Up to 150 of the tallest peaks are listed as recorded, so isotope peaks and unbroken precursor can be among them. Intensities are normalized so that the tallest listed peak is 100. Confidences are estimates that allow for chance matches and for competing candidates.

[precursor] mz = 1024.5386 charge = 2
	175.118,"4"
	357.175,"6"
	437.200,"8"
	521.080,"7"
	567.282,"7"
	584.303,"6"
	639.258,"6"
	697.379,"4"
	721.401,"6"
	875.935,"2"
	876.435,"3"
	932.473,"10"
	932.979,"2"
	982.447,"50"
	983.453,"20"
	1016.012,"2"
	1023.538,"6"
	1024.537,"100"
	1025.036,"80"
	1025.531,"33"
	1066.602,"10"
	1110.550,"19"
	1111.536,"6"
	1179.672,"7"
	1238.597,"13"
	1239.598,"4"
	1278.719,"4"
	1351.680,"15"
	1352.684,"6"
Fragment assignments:
y1 +R: 175.118
y3 +MM: 437.200
y5 +SD: 639.258
y8 +PFV: 982.447
y9 +K: 1110.550
y10 +Q: 1238.597
y11 +L: 1351.680
y15 2+: 875.935
y16 2+ +I: 932.473
b6: 584.303
b7 +L: 697.379
b6-NH3: 567.282
prec-NH3 2+: 1016.012
prec 2+: 1024.537
internal-AIGD: 357.175
y15 2+ isotope: 876.435
y16 2+ isotope: 932.979
y8 isotope: 983.453
prec 2+ isotope: 1025.036
prec 2+ 2nd isotope: 1025.531
y10 isotope: 1239.598
y11 isotope: 1352.684
What it could be:
1. IAIGDNLLQKPFVSDMMR [near certain]
PTMs: none
Molecular formula: C90H150N24O26S2
Bonds covered: 10 of 17
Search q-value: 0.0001
Protein match: Phospholipid/glycerol acyltransferase domain-containing protein (PP_0756, Q88PU2)
Location: 167-184
Observed mass: 2047.063 Da
Stretches of unproven order: I1-A2, G4-N6, P11-V13, S14-D15

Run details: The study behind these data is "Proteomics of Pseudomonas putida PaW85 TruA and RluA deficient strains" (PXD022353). The sample under study is from Pseudomonas putida KT2440. Sample conditions: strain: PaW85 (KT2440 isogenic); material: whole cells; genotype: truA deletion; medium: M9 glucose + casamino acids; time: mid-log phase. Digestion: trypsin. The mass spectrometer was LTQ Orbitrap XL.